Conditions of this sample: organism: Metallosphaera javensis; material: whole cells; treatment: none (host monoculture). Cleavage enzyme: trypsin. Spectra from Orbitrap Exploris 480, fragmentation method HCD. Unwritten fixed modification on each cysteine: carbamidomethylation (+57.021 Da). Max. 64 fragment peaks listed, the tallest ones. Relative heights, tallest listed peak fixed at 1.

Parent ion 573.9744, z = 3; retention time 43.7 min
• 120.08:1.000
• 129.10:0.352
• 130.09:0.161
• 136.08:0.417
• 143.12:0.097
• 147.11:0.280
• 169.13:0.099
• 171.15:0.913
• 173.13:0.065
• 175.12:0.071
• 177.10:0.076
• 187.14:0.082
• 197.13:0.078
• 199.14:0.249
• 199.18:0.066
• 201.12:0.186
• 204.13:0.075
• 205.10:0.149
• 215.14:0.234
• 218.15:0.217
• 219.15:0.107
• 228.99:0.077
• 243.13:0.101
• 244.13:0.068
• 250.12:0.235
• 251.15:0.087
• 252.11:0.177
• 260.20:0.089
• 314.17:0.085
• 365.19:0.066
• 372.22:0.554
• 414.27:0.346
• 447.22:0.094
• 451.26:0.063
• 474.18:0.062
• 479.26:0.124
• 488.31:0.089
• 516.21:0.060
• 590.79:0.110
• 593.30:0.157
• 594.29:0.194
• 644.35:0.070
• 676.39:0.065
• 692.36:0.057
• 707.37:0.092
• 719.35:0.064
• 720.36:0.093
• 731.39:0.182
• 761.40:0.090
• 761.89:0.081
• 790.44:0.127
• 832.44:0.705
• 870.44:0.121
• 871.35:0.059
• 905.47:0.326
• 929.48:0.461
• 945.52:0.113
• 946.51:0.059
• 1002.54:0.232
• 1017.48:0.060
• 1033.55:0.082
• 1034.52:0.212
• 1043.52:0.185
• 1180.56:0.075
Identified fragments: 147.11 is y1 +K | 218.15 is y2 +A | 414.27 is y4 +PV | 644.35 is y6 +TE | 929.48 is y9 +PGM | 1043.52 is y10 +N | 1180.56 is y11 +H | 590.79 is y11²⁺ | 761.40 is y14²⁺ +DIL | 199.14 is b2 +VV | 314.17 is b3 +D | 945.52 is b9 | 129.10 is y1-H2O | 130.09 is y1-NH3 | 201.12 is y2-NH3 | 171.15 is a2 | 365.19 is internal LHN | 479.26 is internal DILH | 516.21 is internal PGMTE
Candidate: VVDILHNPGMTEPVAK
Conf.: almost certain
Modified residues: none; Elemental formula: C76H126N20O23S; Theoretical neutral mass: 1718.9025 Da; Cleavages seen: 10 of 15; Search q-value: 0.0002; Precursor neutral mass: 1718.901 Da; Order not fixed by the main ion series: P8-G9, T11-E12, P13-V14
Further peaks fit a co-eluting peptide: NYYIFGQDK, 2+, precursor 574.27. Ions: 447.22 is y4 | 594.29 is y5 | 707.37 is y6 | 870.44 is y7